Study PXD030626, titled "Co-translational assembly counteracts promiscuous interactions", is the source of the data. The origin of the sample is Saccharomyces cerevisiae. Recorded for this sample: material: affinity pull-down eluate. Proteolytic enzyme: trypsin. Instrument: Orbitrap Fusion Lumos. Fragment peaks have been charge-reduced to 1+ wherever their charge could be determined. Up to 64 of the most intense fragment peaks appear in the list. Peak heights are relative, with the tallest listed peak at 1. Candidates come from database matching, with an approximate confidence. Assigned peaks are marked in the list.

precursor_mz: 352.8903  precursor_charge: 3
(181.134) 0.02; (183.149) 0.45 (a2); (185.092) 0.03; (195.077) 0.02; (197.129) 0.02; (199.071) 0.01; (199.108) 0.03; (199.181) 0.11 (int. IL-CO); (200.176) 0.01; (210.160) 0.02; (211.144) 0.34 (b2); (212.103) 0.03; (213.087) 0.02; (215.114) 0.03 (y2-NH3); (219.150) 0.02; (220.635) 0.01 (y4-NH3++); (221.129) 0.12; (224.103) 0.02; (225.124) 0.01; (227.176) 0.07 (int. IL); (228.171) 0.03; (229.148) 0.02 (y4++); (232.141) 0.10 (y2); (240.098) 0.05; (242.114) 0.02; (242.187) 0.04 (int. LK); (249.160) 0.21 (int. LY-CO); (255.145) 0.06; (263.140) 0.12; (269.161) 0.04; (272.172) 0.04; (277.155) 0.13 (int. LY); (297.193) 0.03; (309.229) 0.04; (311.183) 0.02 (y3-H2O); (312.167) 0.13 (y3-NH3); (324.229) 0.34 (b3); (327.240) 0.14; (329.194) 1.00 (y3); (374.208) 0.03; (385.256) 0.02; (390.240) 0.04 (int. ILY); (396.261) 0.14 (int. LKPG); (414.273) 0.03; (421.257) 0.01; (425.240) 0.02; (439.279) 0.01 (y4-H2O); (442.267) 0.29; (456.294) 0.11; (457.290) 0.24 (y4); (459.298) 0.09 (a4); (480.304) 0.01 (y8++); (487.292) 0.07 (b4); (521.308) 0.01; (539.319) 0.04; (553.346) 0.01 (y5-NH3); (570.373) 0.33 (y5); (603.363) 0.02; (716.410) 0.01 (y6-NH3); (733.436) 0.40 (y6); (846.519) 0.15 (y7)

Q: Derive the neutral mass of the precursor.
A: In daltons, 1055.649, from (m/z − 1.00728) × 3.

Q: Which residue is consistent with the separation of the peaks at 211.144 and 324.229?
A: The gap is 113.085, which matches leucine or isoleucine (L/I), residue mass 113.084.

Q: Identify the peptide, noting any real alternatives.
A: PILYLKPGR
Posterior probability: 99%
Not ruled out: none close

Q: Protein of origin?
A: Phosphatidylinositol transfer protein PDR16 (PDR16, P53860), residues 156 to 164.

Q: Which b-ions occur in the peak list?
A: b2, b3 and b4.